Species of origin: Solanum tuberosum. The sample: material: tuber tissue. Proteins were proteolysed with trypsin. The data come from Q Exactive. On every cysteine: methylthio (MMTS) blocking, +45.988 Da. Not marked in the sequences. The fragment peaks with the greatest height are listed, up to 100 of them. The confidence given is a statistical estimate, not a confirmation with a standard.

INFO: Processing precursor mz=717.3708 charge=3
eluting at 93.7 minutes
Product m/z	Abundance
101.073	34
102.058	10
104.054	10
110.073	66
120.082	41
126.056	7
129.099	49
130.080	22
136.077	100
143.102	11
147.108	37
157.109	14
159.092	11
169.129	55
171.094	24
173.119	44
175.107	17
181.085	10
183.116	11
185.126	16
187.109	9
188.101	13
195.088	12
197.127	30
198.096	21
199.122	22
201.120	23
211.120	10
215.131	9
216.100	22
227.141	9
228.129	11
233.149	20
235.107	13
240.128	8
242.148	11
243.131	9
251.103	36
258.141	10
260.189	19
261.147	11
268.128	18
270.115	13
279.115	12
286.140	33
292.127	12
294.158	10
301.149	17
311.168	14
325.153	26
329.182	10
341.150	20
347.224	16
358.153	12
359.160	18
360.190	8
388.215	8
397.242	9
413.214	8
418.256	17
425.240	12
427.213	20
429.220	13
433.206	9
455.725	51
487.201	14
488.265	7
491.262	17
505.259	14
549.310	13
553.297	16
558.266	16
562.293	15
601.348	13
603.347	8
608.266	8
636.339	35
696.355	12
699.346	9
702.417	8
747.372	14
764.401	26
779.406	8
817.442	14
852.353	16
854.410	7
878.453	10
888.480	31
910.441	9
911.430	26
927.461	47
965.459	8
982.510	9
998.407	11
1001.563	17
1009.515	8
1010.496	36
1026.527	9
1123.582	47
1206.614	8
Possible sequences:
  QSLLEYHGVPVYQSMASLK: 0.99
Elemental formula: C97H152N24O29S
Explained intensity: 38%
Bonds covered: 9 of 18
Precursor neutral mass: 2149.091 Da
Residues the ladder does not order: Q1-S2, L4-V9, M15-A16, S17-K19
Marked peaks: 104.054 = imm. M, 110.073 = imm. H, 136.077 = imm. Y, 188.101 = a2, 201.120 = y4-NH3++, 216.100 = b2, 294.158 = internal HGV, 311.168 = b3-H2O, 329.182 = b3, 347.224 = y3, 358.153 = internal YHG, 360.190 = internal PVY, 425.240 = b4-NH3, 427.213 = b7-H2O++, 455.725 = b8-H2O++, 505.259 = b9-H2O++, 549.310 = y5, 553.297 = b5-H2O, 562.293 = y10++, 636.339 = y6, 747.372 = y7-NH3, 764.401 = y7, 854.410 = b7-NH3, 910.441 = b8-H2O, 911.430 = b8-NH3, 927.461 = y8, 1009.515 = b9-H2O, 1010.496 = b9-NH3, 1026.527 = y9, 1123.582 = y10, 1206.614 = b11-NH3
Probable co-eluting peptide: GDLFLADVNTQLK (2+), giving 286.140 = b3, 433.206 = b4, 603.347 = y5, 702.417 = y6, 817.442 = y7, 888.480 = y8, 1001.563 = y9